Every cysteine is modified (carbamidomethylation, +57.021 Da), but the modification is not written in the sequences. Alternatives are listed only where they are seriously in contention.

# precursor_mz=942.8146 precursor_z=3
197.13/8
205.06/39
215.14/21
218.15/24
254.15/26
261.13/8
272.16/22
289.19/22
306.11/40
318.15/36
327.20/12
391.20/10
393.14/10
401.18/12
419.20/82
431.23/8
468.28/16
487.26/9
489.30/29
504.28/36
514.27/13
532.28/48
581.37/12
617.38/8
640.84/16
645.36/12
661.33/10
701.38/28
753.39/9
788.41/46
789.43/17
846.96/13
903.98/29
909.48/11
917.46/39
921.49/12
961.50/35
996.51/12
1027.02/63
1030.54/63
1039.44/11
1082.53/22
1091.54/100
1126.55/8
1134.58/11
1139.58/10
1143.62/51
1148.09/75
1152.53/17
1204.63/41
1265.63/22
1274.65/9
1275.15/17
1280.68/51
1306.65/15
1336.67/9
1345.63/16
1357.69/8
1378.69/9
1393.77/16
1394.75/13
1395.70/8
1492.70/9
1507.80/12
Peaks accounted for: 218.15 is y2 +AK | 289.19 is y3 +A | 489.30 is y5 +SL | 701.38 is y7 +PD | 788.41 is y8 +S | 917.46 is y9 +E | 1030.54 is y10 +L | 1143.62 is y11 +L | 1280.68 is y12 +H | 640.84 is y12(2+) | 1393.77 is y13 +L | 846.96 is y16(2+) +GEL | 903.98 is y17(2+) +N | 961.50 is y18(2+) +D | 1027.02 is y19(2+) +M | 1091.54 is y20(2+) +E | 1148.09 is y21(2+) +L | 1204.63 is y22(2+) +L | 1306.65 is y24(2+) +GM(ox) | 215.14 is b2 +IT | 272.16 is b3 +G | 419.20 is b4 +M(ox) | 532.28 is b5 +L | 645.36 is b6 +L | 1082.53 is y20-H2O(2+) | 1274.65 is y24-CH4SO(2+) | 197.13 is b2-H2O | 254.15 is b3-H2O | 401.18 is b4-H2O | 468.28 is b5-CH4SO | 514.27 is b5-H2O | 581.37 is b6-CH4SO | 391.20 is a4 | 504.28 is a5 | 205.06 is int(GM(ox)) | 261.13 is int(M(ox)L) | 306.11 is int(TGM(ox)) | 318.15 is int(GM(ox)L) | 431.23 is int(GM(ox)LL) | 487.26 is int(LLEM) | 1275.15 is y24-CH4SO(2+)+i
Candidate: ITGM(ox)LLEMDNGELLHLLESPDSLAAK
Certainty: secure
Could also be: nothing close
Elemental formula: C122H204N30O42S2
Error: +1.0 ppm
Intensity explained: 83%
Backbone bonds with an ion: 19 of 25
Precursor neutral mass: 2825.422 Da
Order not shown by the fragments: I1-T2, G11-L13, P20-D21, S22-L23, A25-K26
Looks chimeric with: NDYFSDFSGVYSQISR (2+, m/z 942.93): 393.14 is b3 | 753.39 is y6 | 909.48 is y8 | 996.51 is y9 | 1345.63 is y12 | 1492.70 is y13

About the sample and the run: The sample originates from Ectocarpus siliculosus. Sample conditions: strain: Ec32; material: histones from isolated nuclei; extract: acid-extracted histones, SDS-PAGE gel band, protease digest. Digested with trypsin. MS2 spectra: HCD, acquired on Q Exactive HF-X.